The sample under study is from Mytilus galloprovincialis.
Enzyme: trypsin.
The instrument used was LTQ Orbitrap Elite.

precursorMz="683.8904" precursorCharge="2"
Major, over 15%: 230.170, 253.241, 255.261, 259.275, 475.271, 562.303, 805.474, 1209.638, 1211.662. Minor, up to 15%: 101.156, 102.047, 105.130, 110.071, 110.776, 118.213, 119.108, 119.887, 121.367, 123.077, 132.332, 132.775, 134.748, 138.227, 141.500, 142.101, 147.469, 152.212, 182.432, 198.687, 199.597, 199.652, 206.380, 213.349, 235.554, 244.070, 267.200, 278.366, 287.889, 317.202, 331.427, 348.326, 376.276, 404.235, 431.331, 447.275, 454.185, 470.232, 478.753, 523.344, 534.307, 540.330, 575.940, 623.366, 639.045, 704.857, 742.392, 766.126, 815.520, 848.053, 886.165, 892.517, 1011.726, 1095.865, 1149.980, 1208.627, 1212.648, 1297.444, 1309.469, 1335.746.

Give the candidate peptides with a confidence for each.
#1 (tmt)-SSASPGQFK(tmt)	near certain, 98%

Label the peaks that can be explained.
mz,ion
230.170,intact tag
317.202,b1
376.276,y1
404.235,b2
447.275,a3
475.271,b3
523.344,y2
534.307,a4
562.303,b4
805.474,y5
892.517,y6